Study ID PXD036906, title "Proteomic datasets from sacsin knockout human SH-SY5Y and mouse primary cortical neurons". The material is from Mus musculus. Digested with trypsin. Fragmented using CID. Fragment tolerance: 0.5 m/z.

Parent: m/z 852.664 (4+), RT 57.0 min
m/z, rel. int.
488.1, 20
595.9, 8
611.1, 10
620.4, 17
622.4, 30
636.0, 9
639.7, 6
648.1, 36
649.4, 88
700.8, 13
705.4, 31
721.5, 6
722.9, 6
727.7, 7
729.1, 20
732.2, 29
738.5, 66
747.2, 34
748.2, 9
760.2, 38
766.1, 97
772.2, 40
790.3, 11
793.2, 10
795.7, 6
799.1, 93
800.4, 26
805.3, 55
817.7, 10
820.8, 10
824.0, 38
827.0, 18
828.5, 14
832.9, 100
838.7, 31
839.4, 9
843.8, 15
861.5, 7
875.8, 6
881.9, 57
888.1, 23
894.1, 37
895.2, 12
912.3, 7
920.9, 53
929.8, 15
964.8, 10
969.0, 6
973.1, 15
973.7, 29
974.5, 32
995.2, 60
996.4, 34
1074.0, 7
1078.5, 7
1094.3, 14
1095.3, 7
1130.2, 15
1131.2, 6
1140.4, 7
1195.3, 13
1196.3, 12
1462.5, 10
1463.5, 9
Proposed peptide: [TMT6plex]-EEGEK[TMT6plex]PDFC[Carbamidomethyl]NGHSPAVTVTFVC[Carbamidomethyl]PSER
P(correct): 0.99
Bonds covered: 15 of 25
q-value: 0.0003
Source protein: Cation-independent mannose-6-phosphate receptor (Igf2r, Q07113)
Species: Mus musculus
Observed mass: 3406.627 Da
Residues whose order the peaks leave open: E1-E4, F8-N10, H12-S13, P14-A15, C22-E25
Peak assignments: y4 or b2 at 488.1 | b7^2+ at 622.4 | y5 at 648.1 | b13^3+ at 649.4 | b15^3+ at 705.4 | y13-H2O^2+ at 722.9 | y6-H2O at 729.1 | y13^2+ or b16-H2O^3+ at 732.2 | b16^3+ at 738.5 | y6 at 747.2 | y6 13C at 748.2 | b17^3+ at 772.2 | y21^3+ at 793.2 | b18^3+ at 805.3 | b10^2+ at 832.9 | b19^3+ at 838.7 | y15^2+ at 843.8 | b11^2+ at 861.5 | y7 at 894.1 | y7 13C at 895.2 | y22^3+ at 912.3 | b12^2+ or y17^2+ at 929.8 | b13^2+ at 973.7 | y8 at 995.2 | y8 13C at 996.4 | y19-H2O^2+ at 1074.0 | b25^3+ at 1078.5 | y9 at 1094.3 | y9 13C at 1095.3 | y20^2+ at 1140.4 | y10 at 1195.3 | y10 13C at 1196.3 | y13 at 1462.5 | y13 13C at 1463.5